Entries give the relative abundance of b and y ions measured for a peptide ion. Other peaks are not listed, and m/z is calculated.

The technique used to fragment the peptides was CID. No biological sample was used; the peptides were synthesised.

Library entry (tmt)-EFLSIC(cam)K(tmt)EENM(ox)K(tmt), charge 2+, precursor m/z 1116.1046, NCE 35
359.213	22	b1
376.276	27	y1
506.281	41	b2
523.311	5	y2
619.365	73	b3
637.354	32	y3
706.397	49	b4
733.410	6	b8++
763.410	4	y8++
766.397	23	y4
797.931	8	b9++
806.926	30	y9++
819.481	45	b5
854.953	23	b10++
863.468	10	y10++
895.439	27	y5
928.470	38	b11++
937.002	97	y11++
979.512	24	b6
1252.697	21	y6
1336.770	29	b7
1412.728	66	y7
1465.812	65	b8
1525.812	18	y8
1594.855	100	b9
1612.844	63	y9
1708.898	44	b10
1725.928	20	y10
1855.933	9	b11
1872.996	27	y11

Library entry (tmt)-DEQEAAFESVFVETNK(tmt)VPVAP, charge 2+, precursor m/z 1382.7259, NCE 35
731.341	3	b4
802.378	4	b5
873.415	6	b6
1020.484	4	b7
1054.646	2	y8
1142.081	33	b16++
1149.526	9	b8
1183.688	3	y9
1191.615	100	b17++
1236.558	3	b9
1240.141	5	b18++
1282.757	2	y10
1289.676	29	b19++
1325.194	24	b20++
1335.627	4	b10
1429.825	4	y11
1482.695	3	b11
1581.763	5	b12
1615.926	1	y13
1710.806	3	b13
1811.854	1	b14
1892.037	1	y15

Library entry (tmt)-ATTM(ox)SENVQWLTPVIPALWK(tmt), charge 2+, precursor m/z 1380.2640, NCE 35
503.303	1	b3
562.355	14	y2
650.338	2	b4
675.439	9	y3
737.370	1	b5
746.476	2	y4
843.529	100	y5
866.413	5	b6
956.613	20	y6
980.456	8	b7
1055.682	2	y7
1079.524	19	b8
1152.734	100	y8
1179.640	1	y18++
1207.583	24	b9
1253.782	49	y9
1366.866	9	y10
1393.662	12	b10
1506.746	28	b11
1552.945	18	y11
1607.794	39	b12
1681.004	11	y12
1780.072	4	y13
1803.915	7	b14
1894.115	4	y14
1916.999	21	b15

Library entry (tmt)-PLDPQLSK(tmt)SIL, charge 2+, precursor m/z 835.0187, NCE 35
440.307	6	b2
555.334	100	b3
669.413	7	b8++
689.476	3	y4
712.929	17	b9++
769.471	22	b10++
776.508	5	y5
780.445	2	b5
889.592	3	y6
893.529	2	b6
1114.703	86	y8
1229.730	4	y9

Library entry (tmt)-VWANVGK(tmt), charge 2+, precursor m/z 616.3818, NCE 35
329.239	39	b1
376.276	8	y1
433.297	42	y2
515.318	28	b2
532.366	17	y3
586.355	24	b3
646.409	34	y4
700.398	26	b4
717.446	43	y5
799.466	25	b5
856.488	6	b6
903.525	100	y6

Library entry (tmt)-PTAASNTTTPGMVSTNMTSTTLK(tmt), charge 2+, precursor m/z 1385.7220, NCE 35
428.271	6	b2
489.360	5	y2
499.308	13	b3
570.345	14	b4
590.407	9	y3
657.377	11	b5
691.455	4	y4
706.387	1	y11++
771.420	23	b6
778.487	12	y5
800.418	4	y13++
848.944	3	y14++
872.468	25	b7
879.535	15	y6
899.468	5	y15++
973.515	33	b8
1000.516	4	y17++
1010.575	20	y7
1057.537	14	y18++
1074.563	55	b9
1101.053	5	y19++
1124.618	15	y8
1136.572	6	y20++
1171.616	5	b10
1172.090	3	y21++
1225.666	18	y9
1228.637	14	b11
1312.698	41	y10
1359.678	24	b12
1411.766	15	y11
1458.746	21	b13
1542.807	12	y12
1545.778	5	b14
1599.828	9	y13
1646.826	3	b15
1696.881	100	y14
1760.869	5	b16
1797.929	18	y15
1891.909	6	b17
1898.976	7	y16
1992.957	4	b18
2000.024	11	y17

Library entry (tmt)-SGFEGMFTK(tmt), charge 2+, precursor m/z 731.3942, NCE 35
317.202	14	b1
374.224	15	b2
376.276	30	y1
477.323	33	y2
521.292	27	b3
624.392	46	y3
650.335	83	b4
707.356	25	b5
755.432	13	y4
812.454	100	y5
838.397	38	b6
941.496	33	y6
985.465	27	b7
1086.513	17	b8
1088.565	11	y7
1145.586	26	y8

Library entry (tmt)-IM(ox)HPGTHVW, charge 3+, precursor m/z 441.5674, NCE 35
205.097	46	y1
300.150	22	y5++
304.166	29	y2
314.178	20	b3++
343.254	2	b1
348.677	100	y6++
362.704	2	b4++
391.215	2	b5++
417.206	3	y7++
490.290	11	b2
510.268	95	b7++
542.272	3	y4
559.803	98	b8++
599.294	6	y5
627.349	48	b3
696.346	18	y6

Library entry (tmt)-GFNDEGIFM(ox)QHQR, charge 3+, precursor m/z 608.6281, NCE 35
287.192	4	b1
303.178	27	y2
358.169	8	y5++
431.703	46	y6++
434.260	8	b2
440.236	27	y3
488.245	4	y7++
516.756	19	y8++
548.303	12	b3
568.295	38	y4
581.277	23	y9++
663.330	65	b4
715.330	38	y5
761.353	31	b11++
792.373	35	b5
825.383	38	b12++
849.394	100	b6
862.399	62	y6
962.478	65	b7
1032.504	8	y8
1109.547	12	b8

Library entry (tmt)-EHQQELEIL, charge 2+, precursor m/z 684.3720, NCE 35
441.219	6	b5++
496.272	2	b2
497.761	10	b6++
562.283	100	b7++
618.825	53	b8++
624.330	2	b3
752.389	2	b4
881.431	2	b5
994.516	3	b6
1123.558	2	b7

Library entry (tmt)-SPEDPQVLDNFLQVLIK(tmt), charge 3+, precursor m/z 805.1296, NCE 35
317.202	9	b1
376.276	94	y1
415.289	3	y5++
471.831	18	y6++
489.360	100	y2
543.298	6	b3
602.444	76	y3
658.325	18	b4
659.900	6	y9++
701.512	27	y4
716.442	9	y10++
755.377	15	b5
765.977	6	y11++
829.571	15	y5
942.655	12	y6
982.504	12	b7
1095.588	9	b8
1210.615	6	b9
1324.658	3	b10
1471.727	3	b11

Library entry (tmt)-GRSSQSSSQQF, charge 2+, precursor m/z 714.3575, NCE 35
287.192	3	b1
294.145	2	y2
373.211	1	b5++
416.727	2	b6++
443.293	3	b2
460.243	3	b7++
503.759	5	b8++
530.325	2	b3
567.789	22	b9++
617.357	23	b4
631.818	100	b10++
683.299	3	y6
745.415	5	b5
832.447	2	b6
919.479	3	b7
1006.511	5	b8
1134.570	15	b9

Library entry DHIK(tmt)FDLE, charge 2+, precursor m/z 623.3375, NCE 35
253.093	20	b2
261.145	3	y2
362.221	19	b4++
366.177	15	b3
376.171	41	y3
435.755	11	b5++
493.269	76	b6++
497.295	1	y6++
523.240	38	y4
549.811	100	b7++
565.824	77	y7++
723.435	35	b4
870.503	15	b5
880.498	25	y5
985.530	3	b6
993.582	14	y6